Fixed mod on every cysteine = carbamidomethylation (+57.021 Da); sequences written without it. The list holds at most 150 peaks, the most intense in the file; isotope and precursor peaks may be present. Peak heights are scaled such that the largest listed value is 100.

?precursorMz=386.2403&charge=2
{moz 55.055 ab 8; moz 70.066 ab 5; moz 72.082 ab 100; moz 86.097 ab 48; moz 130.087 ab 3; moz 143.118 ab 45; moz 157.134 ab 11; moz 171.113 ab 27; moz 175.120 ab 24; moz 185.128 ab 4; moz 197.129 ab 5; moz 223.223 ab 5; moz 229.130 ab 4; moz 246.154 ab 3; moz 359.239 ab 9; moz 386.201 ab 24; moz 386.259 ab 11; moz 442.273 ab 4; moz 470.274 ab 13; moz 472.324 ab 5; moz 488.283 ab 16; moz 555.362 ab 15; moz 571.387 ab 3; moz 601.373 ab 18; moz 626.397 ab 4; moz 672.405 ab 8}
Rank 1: VAIT(fo)IAR
Certainty: 90%
Calculated monoisotopic mass: 770.4650 Da; Intensity explained: 78%; Bonds covered: 6 of 6; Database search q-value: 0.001
Assigned peaks: 72.082 -> imm(V); 86.097 -> imm(L/I); 143.118 -> a2; 157.134 -> int. AI-CO; 171.113 -> b2; 175.120 -> y1; 185.128 -> int. AI; 229.130 -> y2-NH3; 246.154 -> y2; 359.239 -> y3; 470.274 -> y4-H2O; 488.283 -> y4; 601.373 -> y5; 672.405 -> y6

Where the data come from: The protease here was trypsin. Fragmentation type: HCD.